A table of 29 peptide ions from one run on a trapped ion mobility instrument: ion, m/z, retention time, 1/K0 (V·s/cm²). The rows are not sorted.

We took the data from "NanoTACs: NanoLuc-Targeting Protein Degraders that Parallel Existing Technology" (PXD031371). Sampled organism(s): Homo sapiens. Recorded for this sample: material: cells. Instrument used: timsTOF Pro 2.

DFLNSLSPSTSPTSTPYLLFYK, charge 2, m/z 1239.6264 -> 1/K0 1.258, RT 110.5 min
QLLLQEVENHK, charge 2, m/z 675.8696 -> 1/K0 0.956, RT 60.3 min
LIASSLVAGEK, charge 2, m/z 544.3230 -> 1/K0 0.841, RT 58.9 min
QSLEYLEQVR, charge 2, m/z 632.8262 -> 1/K0 0.919, RT 67.7 min
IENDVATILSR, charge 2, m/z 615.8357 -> 1/K0 0.905, RT 74.4 min
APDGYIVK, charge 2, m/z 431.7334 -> 1/K0 0.764, RT 42.5 min
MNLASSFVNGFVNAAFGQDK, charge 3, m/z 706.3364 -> 1/K0 0.937, RT 112.2 min
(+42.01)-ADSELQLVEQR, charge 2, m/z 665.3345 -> 1/K0 0.955, RT 84.9 min
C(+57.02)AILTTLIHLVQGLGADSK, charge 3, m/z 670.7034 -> 1/K0 0.857, RT 115.9 min
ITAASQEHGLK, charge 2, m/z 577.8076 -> 1/K0 0.899, RT 12.8 min
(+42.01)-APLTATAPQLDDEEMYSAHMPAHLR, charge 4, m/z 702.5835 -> 1/K0 0.857, RT 56.3 min
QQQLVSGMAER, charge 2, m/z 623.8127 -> 1/K0 0.898, RT 45.7 min
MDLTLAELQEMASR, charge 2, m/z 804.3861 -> 1/K0 1.040, RT 98.7 min
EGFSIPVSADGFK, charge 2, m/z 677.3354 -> 1/K0 0.929, RT 89.3 min
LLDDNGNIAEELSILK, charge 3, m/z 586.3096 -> 1/K0 0.832, RT 58.3 min
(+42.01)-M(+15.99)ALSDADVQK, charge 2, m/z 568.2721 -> 1/K0 0.881, RT 71.4 min
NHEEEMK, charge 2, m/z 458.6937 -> 1/K0 0.793, RT 10.4 min
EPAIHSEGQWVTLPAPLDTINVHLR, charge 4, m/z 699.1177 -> 1/K0 0.955, RT 99.3 min
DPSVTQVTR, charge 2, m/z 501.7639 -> 1/K0 0.807, RT 40.6 min
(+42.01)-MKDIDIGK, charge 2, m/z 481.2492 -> 1/K0 0.788, RT 78.4 min
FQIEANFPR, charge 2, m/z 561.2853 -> 1/K0 0.873, RT 75.7 min
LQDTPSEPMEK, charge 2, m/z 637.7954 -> 1/K0 0.899, RT 43.3 min
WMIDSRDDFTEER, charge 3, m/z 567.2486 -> 1/K0 0.798, RT 73.3 min
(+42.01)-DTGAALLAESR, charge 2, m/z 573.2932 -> 1/K0 0.872, RT 74.1 min
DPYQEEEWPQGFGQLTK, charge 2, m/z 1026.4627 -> 1/K0 1.140, RT 93.0 min
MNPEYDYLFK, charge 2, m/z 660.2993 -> 1/K0 0.926, RT 83.7 min
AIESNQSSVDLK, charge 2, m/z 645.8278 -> 1/K0 0.907, RT 43.4 min
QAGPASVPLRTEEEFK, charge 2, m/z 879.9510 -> 1/K0 1.085, RT 61.7 min
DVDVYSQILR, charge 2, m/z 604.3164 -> 1/K0 0.882, RT 84.3 min